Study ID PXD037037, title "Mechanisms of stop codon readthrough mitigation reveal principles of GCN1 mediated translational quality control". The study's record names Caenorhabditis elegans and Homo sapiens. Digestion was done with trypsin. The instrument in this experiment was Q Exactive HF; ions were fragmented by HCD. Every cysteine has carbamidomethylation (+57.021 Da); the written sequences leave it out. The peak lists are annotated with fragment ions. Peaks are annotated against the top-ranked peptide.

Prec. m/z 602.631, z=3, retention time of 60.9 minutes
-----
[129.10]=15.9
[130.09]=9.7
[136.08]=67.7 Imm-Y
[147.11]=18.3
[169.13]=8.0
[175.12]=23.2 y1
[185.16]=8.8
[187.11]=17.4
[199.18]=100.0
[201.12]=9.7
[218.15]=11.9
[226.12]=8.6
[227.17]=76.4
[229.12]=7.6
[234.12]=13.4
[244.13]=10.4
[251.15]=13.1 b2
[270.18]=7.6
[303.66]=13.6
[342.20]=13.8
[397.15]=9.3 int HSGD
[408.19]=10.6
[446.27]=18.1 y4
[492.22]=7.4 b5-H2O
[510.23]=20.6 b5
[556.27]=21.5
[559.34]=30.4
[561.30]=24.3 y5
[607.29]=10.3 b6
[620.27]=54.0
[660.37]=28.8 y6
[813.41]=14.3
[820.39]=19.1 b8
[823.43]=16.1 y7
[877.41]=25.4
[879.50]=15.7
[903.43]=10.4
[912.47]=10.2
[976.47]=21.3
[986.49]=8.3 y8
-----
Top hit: IHSGDPVNYYVDTAVR
Est. probability: 0.99
Intensity explained: 32%
Source protein: Small ribosomal subunit protein uS3 (RPS3, P23396)
Position in protein: 158-173
Organism: Homo sapiens
Observed mass: 1804.871 Da
Termini: one end was not made by the enzyme